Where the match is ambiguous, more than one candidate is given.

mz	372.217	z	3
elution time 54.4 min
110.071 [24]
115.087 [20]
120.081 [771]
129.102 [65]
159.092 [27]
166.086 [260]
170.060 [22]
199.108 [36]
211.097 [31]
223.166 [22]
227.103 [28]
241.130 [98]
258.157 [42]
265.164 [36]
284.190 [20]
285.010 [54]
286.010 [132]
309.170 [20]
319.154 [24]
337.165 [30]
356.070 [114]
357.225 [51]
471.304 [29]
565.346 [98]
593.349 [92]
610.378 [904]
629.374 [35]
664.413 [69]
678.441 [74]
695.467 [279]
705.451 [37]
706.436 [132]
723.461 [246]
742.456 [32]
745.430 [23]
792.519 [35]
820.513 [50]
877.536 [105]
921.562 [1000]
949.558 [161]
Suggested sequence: TRVPRLPEF 0.99
Mods: none
Matched intensity: 79%
Bond coverage: 6 of 8
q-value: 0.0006
Order not shown by the fragments: T1-R2, P4-R5
Interpreted peaks:
166.086,y1
258.157,b2
357.225,b3
610.378,b5
723.461,b6
820.513,b7
949.558,b8
241.130,b2-17
593.349,b5-17
705.451,b6-18
706.436,b6-17
695.467,a6
792.519,a7
921.562,a8
199.108,int. PE-28
227.103,int. PE
120.081,immonium F

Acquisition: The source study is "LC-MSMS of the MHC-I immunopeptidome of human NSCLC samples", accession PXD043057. This sample is of Homo sapiens origin. The sample: material: lung tumor tissue; clinical group: non-small cell lung carcinoma; extract: MHC class I immunoprecipitation (W6/32), eluted peptides. Was there a digestion step? No, the peptides were measured without protease treatment. Acquisition instrument: orbitrap.